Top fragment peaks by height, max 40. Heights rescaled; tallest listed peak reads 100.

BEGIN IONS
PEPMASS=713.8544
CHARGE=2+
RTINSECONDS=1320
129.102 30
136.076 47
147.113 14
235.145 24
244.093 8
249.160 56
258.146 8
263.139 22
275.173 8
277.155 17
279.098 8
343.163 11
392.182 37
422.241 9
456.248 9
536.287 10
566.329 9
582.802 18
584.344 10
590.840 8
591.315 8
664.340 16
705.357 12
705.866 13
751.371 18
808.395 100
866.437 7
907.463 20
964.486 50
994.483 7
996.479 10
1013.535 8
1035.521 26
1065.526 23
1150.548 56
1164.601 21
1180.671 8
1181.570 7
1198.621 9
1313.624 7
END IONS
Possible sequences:
#1 LYDAGVGSGANFQK | 0.99
Intensity explained: 70%
Cleavages seen: 12 of 13
Protein: Efflux transporter, RND family, MFP subunit (Celly_3219, F0REM1)
Species: Cellulophaga lytica
Neutral mass: 1425.694 Da
Order not fixed by the main ion series: G9-A10
Interpreted peaks: y1 (147.11); y2 (275.17); y3 (422.24); y4 (536.29); y6 (664.34); y7 (751.37); y8 (808.40); y9 (907.46); y10 (964.49); y11 (1035.52); y12 (1150.55); y13 (1313.62); b2 (277.16); b3 (392.18); y1-H2O (129.10); y2-NH3 (258.15); a2 (249.16); internal-DAG (244.09); internal-YD (279.10); internal-DAGV (343.16); immonium Y (136.08)

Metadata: The study covers Cellulophaga lytica and Pseudosulfitobacter pseudonitzschiae. Recorded for this sample: material: cells from agar colonies; medium: RMAR agar (1.2% agar). Protease for the digest: trypsin. Measured on Orbitrap Exploris 480 (HCD).